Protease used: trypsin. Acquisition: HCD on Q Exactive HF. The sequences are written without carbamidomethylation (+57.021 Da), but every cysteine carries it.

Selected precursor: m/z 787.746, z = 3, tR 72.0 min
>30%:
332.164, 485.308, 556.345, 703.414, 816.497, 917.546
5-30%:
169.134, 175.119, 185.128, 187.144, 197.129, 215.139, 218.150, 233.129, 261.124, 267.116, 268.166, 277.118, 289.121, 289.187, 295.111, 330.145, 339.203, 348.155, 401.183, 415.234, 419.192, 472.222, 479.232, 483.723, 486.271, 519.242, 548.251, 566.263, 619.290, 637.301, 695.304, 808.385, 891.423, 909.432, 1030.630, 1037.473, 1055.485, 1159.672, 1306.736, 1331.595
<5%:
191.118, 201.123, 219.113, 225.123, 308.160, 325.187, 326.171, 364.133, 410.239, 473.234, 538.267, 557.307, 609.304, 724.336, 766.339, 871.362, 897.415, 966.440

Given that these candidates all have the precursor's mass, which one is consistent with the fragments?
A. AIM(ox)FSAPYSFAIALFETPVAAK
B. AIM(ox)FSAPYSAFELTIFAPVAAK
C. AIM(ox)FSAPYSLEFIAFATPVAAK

B; AIM(ox)FSAPYSAFELTIFAPVAAK. Matches (b and y ions) = 10 for A, 18 for B and 9 for C.

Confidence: 0.99
Assigned peaks: 703.414: y7, 485.308: y5, 917.546: y9, 556.345: y6, 816.497: y8, 332.164: b3, 619.290: b6-H2O, 277.118: int(FE), 1030.630: y10, 695.304: int(PYSAFE), 289.187: y3, 637.301: b6, 268.166: b3-CH4SO, 339.203: int(APVA), 566.263: b5, 185.128: b2, 1055.485: b10, 197.129: int(PV), 215.139: int(LT), 295.111: int(M(ox)F), 1159.672: y11, 348.155: int(PYS), 187.144: int(LT-CO), 1037.473: b10-H2O, 261.124: int(PY), 267.116: int(M(ox)F-CO), 218.150: y2, 169.134: int(PV-CO), 233.129: int(PY-CO), 330.145: int(PYS-H2O), 419.192: int(SAPY), 479.232: b4, 1331.595: b12, 415.234: b4-CH4SO, 548.251: b5-H2O, 1306.736: y12, 538.267: a5, 897.415: b8, 966.440: b9-H2O, 219.113: int(AF), 191.118: int(AF-CO), 201.123: y2-NH3, 609.304: a6